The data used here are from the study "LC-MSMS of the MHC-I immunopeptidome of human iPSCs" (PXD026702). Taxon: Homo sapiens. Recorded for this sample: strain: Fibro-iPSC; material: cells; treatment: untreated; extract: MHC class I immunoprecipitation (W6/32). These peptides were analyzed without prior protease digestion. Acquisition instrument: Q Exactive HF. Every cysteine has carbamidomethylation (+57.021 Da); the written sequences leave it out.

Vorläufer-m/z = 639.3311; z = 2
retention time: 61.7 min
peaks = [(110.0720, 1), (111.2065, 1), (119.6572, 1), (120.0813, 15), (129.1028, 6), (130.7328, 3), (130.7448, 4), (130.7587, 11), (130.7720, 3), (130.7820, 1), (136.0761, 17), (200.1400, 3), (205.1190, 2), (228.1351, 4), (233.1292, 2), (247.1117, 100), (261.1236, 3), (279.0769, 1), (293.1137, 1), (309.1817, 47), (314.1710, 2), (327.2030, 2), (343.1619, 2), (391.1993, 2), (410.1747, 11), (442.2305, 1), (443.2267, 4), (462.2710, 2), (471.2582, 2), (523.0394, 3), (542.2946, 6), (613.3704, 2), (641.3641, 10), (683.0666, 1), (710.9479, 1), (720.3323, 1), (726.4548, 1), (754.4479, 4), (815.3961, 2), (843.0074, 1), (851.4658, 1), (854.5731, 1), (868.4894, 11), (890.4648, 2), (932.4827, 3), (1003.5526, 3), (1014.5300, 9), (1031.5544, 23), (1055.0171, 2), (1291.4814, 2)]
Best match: AKQDVVLNYPM (near certain)
Formula: C57H92N14O17S
Calculated monoisotopic mass: 1276.6486 Da
Precursor error: -0.7 ppm
Matched intensity: 64%
Backbone bonds with an ion: 7 of 10
Source protein: 116 kDa U5 small nuclear ribonucleoprotein component (EFTUD2, Q15029)
Location: 962-972
Annotation: 136.0761 = imm Y, 200.1400 = b(2), 228.1351 = internal-LN, 233.1292 = internal-YP-CO, 247.1117 = y(2), 261.1236 = internal-YP, 314.1710 = internal-DVV, 327.2030 = internal-VLN, 343.1619 = internal-QDV, 391.1993 = internal-LNY, 410.1747 = y(3), 442.2305 = internal-QDVV, 443.2267 = b(4), 471.2582 = internal-KQDV, 542.2946 = b(5), 613.3704 = a(6), 641.3641 = b(6), 726.4548 = a(7), 754.4479 = b(7), 851.4658 = b(8)-NH3, 868.4894 = b(8), 1014.5300 = b(9)-NH3, 1031.5544 = b(9)